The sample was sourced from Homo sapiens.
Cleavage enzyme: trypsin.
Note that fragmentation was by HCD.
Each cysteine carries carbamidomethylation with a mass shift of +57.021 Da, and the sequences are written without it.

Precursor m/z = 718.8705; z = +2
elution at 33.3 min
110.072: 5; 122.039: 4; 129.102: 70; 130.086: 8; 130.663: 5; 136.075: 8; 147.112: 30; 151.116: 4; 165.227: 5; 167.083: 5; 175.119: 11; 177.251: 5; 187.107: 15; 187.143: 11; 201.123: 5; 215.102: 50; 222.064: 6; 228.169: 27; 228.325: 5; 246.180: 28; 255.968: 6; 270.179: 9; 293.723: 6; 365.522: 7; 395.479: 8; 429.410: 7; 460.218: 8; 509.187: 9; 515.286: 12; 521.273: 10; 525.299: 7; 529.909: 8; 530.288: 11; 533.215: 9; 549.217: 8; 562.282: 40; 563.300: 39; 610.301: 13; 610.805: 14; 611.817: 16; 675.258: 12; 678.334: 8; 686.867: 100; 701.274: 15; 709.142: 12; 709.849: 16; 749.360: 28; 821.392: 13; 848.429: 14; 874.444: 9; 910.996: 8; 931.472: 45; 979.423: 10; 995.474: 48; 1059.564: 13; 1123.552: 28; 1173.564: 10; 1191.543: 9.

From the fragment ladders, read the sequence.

With m/z 718.8705 and charge 2+, the precursor has a neutral mass of 1435.726 Da.

y series, read from the C-terminus, beginning at water plus a proton (19.018):
y1 147.112: +128.094 = K
y2 246.180: +99.068 = V
y 563.300: +317.120 = maybe M + W; order not shown
y 678.334: +115.034 = D
y 749.360: +71.026 = A
y 848.429: +99.069 = V
y 995.474: +147.045 = M(+15.99)
y 1123.552: +128.078 = K
From: last y ion; to: whole peptide (MH+); difference: 313.18 = a stretch of undetermined residues

The b ladder begins at 1.007 (a proton) and is read from the N-terminus:
b2 215.102: +214.095 = maybe D + V; order not shown
b 874.444: +659.342 = a stretch of undetermined residues

Joining the ladders at b 215.102 and y 1123.552: 99.09 = V

Combined: [214.095]VKM[Oxidation]VAD[317.120]VK. These steps give only the mass of each gap.

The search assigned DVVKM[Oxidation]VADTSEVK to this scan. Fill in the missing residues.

214.095: DV, 214.095 by calculation
317.120: TSE, 317.122 by calculation
Whole peptide: calculated 1435.723 Da, measured 1435.726.

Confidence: very high
Fragment annotation: y1 147.11, y2 246.18, y5 563.30, y6 678.33, y7 749.36, y8 848.43, y9 995.47, y10 1123.55, y10++ 562.28, y11++ 611.82, b2 215.10, b8 874.44, b11 1191.54, y1-H2O 129.10, y1-NH3 130.09, y2-H2O 228.17, y9-CH4SO 931.47, y10-CH4SO 1059.56, b5-CH4SO 525.30, a2 187.11, precursor-CH4SO++ 686.87, precursor-H2O++ 709.85